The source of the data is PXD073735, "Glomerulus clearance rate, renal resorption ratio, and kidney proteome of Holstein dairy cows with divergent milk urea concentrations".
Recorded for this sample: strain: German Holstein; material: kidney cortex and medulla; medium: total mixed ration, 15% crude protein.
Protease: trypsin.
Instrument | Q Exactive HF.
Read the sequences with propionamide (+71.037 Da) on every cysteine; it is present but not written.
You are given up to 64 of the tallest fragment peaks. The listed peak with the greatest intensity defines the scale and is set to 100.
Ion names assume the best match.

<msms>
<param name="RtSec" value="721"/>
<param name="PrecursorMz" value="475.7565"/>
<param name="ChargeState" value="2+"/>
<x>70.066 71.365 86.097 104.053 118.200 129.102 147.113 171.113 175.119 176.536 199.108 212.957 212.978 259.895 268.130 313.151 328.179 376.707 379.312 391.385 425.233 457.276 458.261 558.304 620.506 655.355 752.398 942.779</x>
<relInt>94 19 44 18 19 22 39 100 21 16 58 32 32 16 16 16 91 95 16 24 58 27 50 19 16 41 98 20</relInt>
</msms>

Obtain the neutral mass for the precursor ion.
Mass (neutral) 949.498 Da, computed as (m/z − 1.00728) × 2.

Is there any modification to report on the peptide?
No modification to report.

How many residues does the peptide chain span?
Its length is 10 residues.

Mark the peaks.
imm. P: 70.066
a2: 171.113
y1: 175.119
b2: 199.108
y7^2: 328.179
y8^2: 376.707
y9^2: 425.233
y6: 558.304
y7: 655.355
y8: 752.398

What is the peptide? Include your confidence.
1. TPPPPAAGSR (prob. 0.99)

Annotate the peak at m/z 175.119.
The signal at m/z 175.119 is annotated y1: the last residue (R), charge 1+.